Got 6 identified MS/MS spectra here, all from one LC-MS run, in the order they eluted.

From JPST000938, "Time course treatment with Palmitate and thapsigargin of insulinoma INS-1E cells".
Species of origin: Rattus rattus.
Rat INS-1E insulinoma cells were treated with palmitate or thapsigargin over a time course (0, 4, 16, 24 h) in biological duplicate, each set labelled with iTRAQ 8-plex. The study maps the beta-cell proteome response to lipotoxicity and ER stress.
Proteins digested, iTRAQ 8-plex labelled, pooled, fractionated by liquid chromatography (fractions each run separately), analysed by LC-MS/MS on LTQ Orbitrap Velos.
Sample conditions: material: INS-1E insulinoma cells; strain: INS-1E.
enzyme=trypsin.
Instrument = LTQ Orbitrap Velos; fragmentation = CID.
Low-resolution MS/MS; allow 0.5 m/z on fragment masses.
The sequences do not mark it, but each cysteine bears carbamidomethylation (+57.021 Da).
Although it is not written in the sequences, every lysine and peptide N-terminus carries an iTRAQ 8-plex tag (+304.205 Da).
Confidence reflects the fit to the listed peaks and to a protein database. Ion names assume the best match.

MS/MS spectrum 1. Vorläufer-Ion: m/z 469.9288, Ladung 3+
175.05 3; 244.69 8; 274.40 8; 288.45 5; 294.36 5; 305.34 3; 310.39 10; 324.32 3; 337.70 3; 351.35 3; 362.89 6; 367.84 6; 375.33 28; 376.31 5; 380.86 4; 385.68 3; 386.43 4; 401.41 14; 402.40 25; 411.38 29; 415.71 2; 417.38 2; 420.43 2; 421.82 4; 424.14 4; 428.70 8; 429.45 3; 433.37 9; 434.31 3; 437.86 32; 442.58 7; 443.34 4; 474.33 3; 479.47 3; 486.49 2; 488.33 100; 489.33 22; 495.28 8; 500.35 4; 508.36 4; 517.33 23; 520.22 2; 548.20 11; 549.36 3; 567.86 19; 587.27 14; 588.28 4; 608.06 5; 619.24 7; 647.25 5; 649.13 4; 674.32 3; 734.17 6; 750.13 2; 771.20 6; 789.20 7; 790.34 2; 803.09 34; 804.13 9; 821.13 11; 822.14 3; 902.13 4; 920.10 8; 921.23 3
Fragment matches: 175.05 -> y1+, 375.33 -> y3+, 244.69 -> y4++, 587.27 -> y5+, 294.36 -> y5++, 674.32 -> y6+, 337.70 -> y6++, 433.37 -> b1+, 548.20 -> b2+, 619.24 -> b3+, 734.17 -> b4+, 821.13 -> b5+, 411.38 -> b5++, 517.33 -> b7++, 567.86 -> b8++, 402.40 -> b5-H2O++, 520.22 -> a2+, 488.33 -> y4+ or y9++, 376.31 -> y3+ iso1, 434.31 -> b1+ iso1, 549.36 -> b2+ iso1, 588.28 -> y5+ iso1, 822.14 -> b5+ iso1
Peptide: QDADSVITVR
How sure: secure, 99%

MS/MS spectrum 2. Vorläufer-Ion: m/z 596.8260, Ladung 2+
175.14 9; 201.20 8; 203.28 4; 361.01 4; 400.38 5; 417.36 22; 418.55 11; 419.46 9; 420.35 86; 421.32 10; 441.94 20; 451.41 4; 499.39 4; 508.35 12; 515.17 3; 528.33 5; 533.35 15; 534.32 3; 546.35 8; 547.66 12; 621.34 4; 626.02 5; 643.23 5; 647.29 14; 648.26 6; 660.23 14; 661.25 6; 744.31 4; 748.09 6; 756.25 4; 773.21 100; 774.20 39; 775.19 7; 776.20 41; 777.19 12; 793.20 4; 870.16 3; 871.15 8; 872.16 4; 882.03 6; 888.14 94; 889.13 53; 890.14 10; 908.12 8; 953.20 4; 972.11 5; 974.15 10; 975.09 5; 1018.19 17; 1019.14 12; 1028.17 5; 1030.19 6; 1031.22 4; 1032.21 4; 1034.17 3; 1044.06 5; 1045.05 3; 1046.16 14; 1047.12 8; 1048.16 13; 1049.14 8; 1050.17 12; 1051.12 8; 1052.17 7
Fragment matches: 175.14 -> y1+, 417.36 -> y3+, 546.35 -> y4+, 660.23 -> y5+, 773.21 -> y6+, 420.35 -> b1+, 533.35 -> b2+, 647.29 -> b3+, 776.20 -> b4+, 528.33 -> y4-H2O+, 643.23 -> y5-NH3+, 756.25 -> y6-NH3+, 515.17 -> b2-H2O+, 421.32 -> b1+ iso1, 534.32 -> b2+ iso1, 648.26 -> b3+ iso1, 661.25 -> y5+ iso1, 774.20 -> y6+ iso1, 777.19 -> b4+ iso1
Peptide: DLNELER
How sure: secure, 99%

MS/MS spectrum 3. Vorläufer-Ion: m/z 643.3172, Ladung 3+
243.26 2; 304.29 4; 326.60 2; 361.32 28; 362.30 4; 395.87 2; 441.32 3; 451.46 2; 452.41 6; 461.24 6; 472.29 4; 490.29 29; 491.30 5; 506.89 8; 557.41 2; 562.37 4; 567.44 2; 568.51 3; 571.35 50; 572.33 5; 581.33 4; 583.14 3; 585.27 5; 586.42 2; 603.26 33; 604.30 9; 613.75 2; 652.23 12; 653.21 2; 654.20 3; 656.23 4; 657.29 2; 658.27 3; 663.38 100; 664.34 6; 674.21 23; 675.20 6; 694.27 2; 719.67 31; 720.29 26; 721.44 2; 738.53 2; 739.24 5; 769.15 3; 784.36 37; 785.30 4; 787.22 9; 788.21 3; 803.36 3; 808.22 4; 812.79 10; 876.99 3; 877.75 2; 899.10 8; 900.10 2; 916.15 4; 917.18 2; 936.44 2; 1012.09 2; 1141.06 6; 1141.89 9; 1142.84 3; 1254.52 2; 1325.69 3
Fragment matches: 361.32 -> y3+, 490.29 -> y4+, 603.26 -> y5+, 787.22 -> y7+, 581.33 -> b2+, 652.23 -> b3+, 739.24 -> b4+, 899.10 -> b5+, 571.35 -> b7++, 1254.52 -> b8+, 1325.69 -> b9+, 663.38 -> b9++, 719.67 -> b10++, 784.36 -> b11++, 812.79 -> b12++, 585.27 -> y5-H2O+, 656.23 -> y6-H2O+, 506.89 -> b6++ or y9-NH3++, 674.21 -> y6+ or y12++, 362.30 -> y3+ iso1, 491.30 -> y4+ iso1, 586.42 -> y5-H2O+ iso1, 604.30 -> y5+ iso1, 653.21 -> b3+ iso1, 788.21 -> y7+ iso1, 900.10 -> b5+ iso1
Peptide: M[Oxidation]EASCLELALEGER
How sure: secure, 99%

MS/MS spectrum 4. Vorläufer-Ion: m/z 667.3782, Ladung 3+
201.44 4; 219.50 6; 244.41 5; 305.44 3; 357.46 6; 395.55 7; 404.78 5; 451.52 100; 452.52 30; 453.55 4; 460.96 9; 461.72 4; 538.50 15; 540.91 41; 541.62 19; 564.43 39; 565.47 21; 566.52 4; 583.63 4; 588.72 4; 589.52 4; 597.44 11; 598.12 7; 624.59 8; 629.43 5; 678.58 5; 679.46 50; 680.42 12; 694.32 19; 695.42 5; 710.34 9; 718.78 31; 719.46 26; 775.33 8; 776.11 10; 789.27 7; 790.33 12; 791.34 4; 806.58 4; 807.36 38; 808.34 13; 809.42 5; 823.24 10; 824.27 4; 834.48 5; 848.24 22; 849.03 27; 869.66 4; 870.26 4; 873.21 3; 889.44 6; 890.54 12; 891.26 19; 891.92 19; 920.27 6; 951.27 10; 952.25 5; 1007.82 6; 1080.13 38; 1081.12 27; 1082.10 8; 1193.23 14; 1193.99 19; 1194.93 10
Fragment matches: 451.52 -> y1+, 564.43 -> y2+, 679.46 -> y3+, 807.36 -> y4+, 460.96 -> y5++, 694.32 -> b3+, 823.24 -> b4+, 540.91 -> b6++, 597.44 -> b7++, 718.78 -> y9++ or b9++, 452.52 -> y1+ iso1, 680.42 -> y3+ iso1, 695.42 -> b3+ iso1, 808.34 -> y4+ iso1, 824.27 -> b4+ iso1
Peptide: FLEEQEIQDLK
How sure: secure, 99%

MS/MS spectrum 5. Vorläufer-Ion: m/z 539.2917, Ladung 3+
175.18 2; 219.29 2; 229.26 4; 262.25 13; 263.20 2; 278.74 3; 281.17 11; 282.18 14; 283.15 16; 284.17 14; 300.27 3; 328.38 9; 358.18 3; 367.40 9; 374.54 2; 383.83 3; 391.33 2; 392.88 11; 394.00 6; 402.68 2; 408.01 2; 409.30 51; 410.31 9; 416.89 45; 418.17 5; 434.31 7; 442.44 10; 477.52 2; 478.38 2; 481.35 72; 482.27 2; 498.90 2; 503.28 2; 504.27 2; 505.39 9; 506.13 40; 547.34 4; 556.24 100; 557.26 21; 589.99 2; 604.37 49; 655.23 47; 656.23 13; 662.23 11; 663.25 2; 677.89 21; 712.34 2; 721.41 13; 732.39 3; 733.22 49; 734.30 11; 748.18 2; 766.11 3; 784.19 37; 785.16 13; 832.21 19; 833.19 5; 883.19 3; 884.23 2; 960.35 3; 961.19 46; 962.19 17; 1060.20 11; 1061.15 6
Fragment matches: 409.30 -> y3+, 556.24 -> y4+, 655.23 -> y5+, 328.38 -> y5++, 784.19 -> y6+, 392.88 -> y6++, 883.19 -> y7+, 442.44 -> y7++, 477.52 -> y8++, 547.34 -> b2+, 662.23 -> b3+, 733.22 -> b4+, 832.21 -> b5+, 416.89 -> b5++, 961.19 -> b6+, 481.35 -> b6++, 1060.20 -> b7+, 604.37 -> b8++, 677.89 -> b9++, 721.41 -> b10++, 712.34 -> b10-H2O++, 410.31 -> y3+ iso1, 557.26 -> y4+ iso1, 656.23 -> y5+ iso1, 663.25 -> b3+ iso1, 734.30 -> b4+ iso1, 785.16 -> y6+ iso1, 833.19 -> b5+ iso1, 884.23 -> y7+ iso1, 962.19 -> b6+ iso1, 1061.15 -> b7+ iso1
Peptide: ELDAVEVFFSR
How sure: secure, 99%

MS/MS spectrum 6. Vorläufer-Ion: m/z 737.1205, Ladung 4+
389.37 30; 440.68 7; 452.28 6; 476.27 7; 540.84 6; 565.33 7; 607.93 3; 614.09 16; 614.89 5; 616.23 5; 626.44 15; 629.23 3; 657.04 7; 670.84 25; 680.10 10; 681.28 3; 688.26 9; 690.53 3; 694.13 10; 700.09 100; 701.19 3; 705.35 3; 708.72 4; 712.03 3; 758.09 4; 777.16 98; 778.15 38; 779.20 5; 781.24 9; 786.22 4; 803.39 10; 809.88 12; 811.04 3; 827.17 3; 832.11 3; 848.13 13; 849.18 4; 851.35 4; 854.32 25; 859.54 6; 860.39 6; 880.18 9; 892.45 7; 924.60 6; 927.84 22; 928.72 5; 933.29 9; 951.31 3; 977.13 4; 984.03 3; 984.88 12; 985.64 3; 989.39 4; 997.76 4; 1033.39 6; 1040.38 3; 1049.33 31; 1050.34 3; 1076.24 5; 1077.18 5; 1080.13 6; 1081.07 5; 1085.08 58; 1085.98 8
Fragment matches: 680.10 -> y5+, 777.16 -> y6+, 389.37 -> y6++, 848.13 -> y7+, 688.26 -> y11++, 803.39 -> y13++, 997.76 -> y16++, 1033.39 -> y17++, 781.24 -> b4+, 880.18 -> b5+, 951.31 -> b6+, 614.09 -> b8++, 670.84 -> b9++, 854.32 -> b12++, 927.84 -> b13++, 984.88 -> b14++, 1049.33 -> b15++, 1085.08 -> b16++, 933.29 -> y15++ or b6-H2O+, 681.28 -> y5+ iso1, 778.15 -> y6+ iso1, 849.18 -> y7+ iso1
Peptide: DITFVAEFLTEHFNEAPDLYNR
How sure: secure, 99%